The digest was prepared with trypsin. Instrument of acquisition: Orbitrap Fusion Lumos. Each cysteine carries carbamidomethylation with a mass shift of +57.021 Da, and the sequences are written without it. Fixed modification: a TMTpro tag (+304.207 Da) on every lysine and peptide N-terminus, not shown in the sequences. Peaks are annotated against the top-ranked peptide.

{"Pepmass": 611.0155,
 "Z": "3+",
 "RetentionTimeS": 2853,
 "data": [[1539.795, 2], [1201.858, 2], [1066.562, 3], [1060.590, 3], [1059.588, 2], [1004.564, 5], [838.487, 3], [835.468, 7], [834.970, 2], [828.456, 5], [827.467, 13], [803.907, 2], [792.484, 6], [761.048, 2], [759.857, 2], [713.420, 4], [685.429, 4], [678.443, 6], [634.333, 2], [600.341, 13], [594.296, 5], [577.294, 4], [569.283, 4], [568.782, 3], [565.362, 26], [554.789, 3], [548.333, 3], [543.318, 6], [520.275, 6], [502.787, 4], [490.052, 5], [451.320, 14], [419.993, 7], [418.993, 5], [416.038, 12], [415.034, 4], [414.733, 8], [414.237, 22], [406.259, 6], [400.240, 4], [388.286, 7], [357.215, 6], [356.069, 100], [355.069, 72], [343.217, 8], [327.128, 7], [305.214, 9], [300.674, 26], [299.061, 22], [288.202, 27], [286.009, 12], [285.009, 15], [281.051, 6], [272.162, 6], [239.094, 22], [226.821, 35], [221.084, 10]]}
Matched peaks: y1+ = 451.320; y2+ = 565.362; y3+ = 678.443; y4+ = 792.484; y6+ = 1004.564; y6++ = 502.787; b1+ = 406.259; b2+ = 543.318; b2++ = 272.162; b3+ = 600.341; b3++ = 300.674; b4+ = 713.420; b4++ = 357.215; b5+ = 827.467; b5++ = 414.237; b7++ = 520.275; b8++ = 577.294; y2-NH3+ = 548.333; b8-NH3++ = 568.782; a4+ = 685.429; internal-NPN(+0.98) = 327.128; intact tag = 305.214; b8-NH3++ M+1 = 569.283
Plausible peptides:
- THGLNPN(+0.98)NLNK	probable, 95%
Precursor mass error: +0.1 ppm; Share of listed intensity explained: 32%; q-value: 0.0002; Order taken from the database: P6-N7